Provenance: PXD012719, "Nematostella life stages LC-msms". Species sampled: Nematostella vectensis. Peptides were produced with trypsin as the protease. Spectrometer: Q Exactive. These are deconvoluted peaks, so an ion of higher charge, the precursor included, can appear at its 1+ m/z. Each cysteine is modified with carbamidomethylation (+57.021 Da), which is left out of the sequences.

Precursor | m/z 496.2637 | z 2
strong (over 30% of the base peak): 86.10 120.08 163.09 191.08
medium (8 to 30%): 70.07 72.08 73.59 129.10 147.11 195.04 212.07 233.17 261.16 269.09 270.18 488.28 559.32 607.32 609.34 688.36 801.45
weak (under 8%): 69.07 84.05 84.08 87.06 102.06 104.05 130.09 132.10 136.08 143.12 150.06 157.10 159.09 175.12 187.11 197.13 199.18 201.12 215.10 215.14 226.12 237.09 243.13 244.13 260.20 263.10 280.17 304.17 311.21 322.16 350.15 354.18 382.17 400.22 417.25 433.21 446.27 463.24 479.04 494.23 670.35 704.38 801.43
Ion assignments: 147.11 is y1 +K | 261.16 is y2 +N | 417.25 is y4 +GV | 488.28 is y5 +A | 559.32 is y6 +A | 688.36 is y7 +E | 801.45 is y8 +L | 191.08 is b1 +[+43.0058]-F | 304.17 is b2 +L | 433.21 is b3 +E | 129.10 is y1-H2O | 130.09 is y1-NH3 | 244.13 is y2-NH3 | 400.22 is y4-NH3 | 670.35 is y7-H2O | 163.09 is a1 | 157.10 is GV internal | 215.14 is LE-CO internal | 243.13 is LE internal | 72.08 is immonium V | 84.05 is immonium E-H2O | 84.08 is immonium K-NH3 | 86.10 is immonium L/I | 87.06 is immonium N | 102.06 is immonium E | 120.08 is immonium F
Peptide call: [+43.0058]-FLEAAGVNK (very likely, 90%)
PTMs: carbamylation on the N-terminus
Chemical formula: C44H70N12O14
Calculated mass: 990.5134 Da
Share of listed intensity explained: 65%
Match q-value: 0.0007
Measured neutral mass: 990.513 Da
Order not fixed by the main ion series: G6-V7